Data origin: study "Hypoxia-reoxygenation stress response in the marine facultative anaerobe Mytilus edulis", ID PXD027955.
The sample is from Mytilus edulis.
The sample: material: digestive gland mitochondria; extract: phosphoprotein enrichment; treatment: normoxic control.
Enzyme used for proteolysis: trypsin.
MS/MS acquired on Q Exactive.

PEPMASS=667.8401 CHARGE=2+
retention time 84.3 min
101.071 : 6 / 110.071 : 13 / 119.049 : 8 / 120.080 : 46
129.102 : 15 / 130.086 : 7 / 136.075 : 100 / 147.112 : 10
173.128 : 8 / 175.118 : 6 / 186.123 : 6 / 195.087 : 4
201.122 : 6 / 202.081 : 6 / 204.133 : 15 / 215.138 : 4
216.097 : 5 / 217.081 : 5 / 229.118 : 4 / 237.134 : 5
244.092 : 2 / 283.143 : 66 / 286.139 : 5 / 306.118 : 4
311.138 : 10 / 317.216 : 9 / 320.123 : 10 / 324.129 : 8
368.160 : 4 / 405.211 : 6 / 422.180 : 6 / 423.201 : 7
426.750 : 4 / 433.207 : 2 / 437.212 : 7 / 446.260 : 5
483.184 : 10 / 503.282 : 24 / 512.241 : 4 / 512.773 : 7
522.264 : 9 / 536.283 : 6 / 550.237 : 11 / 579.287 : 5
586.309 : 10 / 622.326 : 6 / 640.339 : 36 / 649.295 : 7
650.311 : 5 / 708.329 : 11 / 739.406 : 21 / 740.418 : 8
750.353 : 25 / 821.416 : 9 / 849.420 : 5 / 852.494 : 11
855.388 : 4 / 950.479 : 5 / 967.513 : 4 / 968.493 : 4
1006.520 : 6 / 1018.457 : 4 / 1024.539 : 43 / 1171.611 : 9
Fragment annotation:
  147.11 y1 +K
  204.13 y2 +G
  317.22 y3 +L
  446.26 y4 +E
  503.28 y5 +G
  640.34 y6 +H
  739.41 y7 +V
  852.49 y8 +I
  426.75 y8²⁺
  967.51 y9 +D
  1024.54 y10 +G
  512.77 y10²⁺
  1171.61 y11 +F
  586.31 y11²⁺
  311.14 b2 +YF
  368.16 b3 +G
  483.18 b4 +D
  1018.46 b9
  129.10 y1-H2O
  130.09 y1-NH3
  186.12 y2-H2O
  622.33 y6-H2O
  950.48 y9-NH3
  1006.52 y10-H2O
  283.14 a2
  195.09 int(HG)
  201.12 int(DI-CO)
  229.12 int(DI)
  237.13 int(VH)
  286.14 int(GDI)
  306.12 int(HGE-H2O)
  320.12 int(FGD)
  324.13 int(HGE)
  423.20 int(VHGE)
  433.21 int(FGDI)
  437.21 int(HGEL)
  110.07 imm H
  120.08 imm F
  136.08 imm Y
Rank 1: YFGDIVHGELGK
Estimated probability: 99%
Modifications: none; Formula: C62H91N15O18; Monoisotopic mass: 1333.6667 Da; Precursor mass error: -0.8 ppm; Matched intensity: 76%; Cleavages seen: 11 of 11; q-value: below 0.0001; Residues whose order the peaks leave open: none